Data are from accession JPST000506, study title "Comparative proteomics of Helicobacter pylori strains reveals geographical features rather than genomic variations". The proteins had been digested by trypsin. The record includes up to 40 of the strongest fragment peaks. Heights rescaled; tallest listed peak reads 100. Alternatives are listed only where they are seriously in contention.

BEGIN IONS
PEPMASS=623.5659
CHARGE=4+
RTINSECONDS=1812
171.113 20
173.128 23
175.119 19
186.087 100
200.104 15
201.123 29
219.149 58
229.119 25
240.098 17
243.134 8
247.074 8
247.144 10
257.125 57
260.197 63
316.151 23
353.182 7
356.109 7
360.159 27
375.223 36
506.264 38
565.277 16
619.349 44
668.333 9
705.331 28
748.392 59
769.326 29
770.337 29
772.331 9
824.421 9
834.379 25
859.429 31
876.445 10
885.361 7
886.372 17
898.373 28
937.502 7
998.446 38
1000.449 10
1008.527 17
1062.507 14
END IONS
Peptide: NATLSLTMSPSVNLDAQELMDIK
Match probability: 90%
Modified residues: none
Molecular formula: C105H179N27O38S2
Monoisotopic mass: 2490.2346 Da
Share of listed intensity explained: 41%
Bond coverage: 8 of 22
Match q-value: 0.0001
Protein match: Large ribosomal subunit protein uL1 (rplA, A0A496J7B8)
Residues: 212-234
Neutral mass: 2490.234 Da
Assignments: 186.087: b2, 260.197: y2, 360.159: internal-LMD, 375.223: y3, 506.264: y4, 619.349: y5, 748.392: y6, 859.429: y7-NH3, 876.445: y7, 1062.507: y9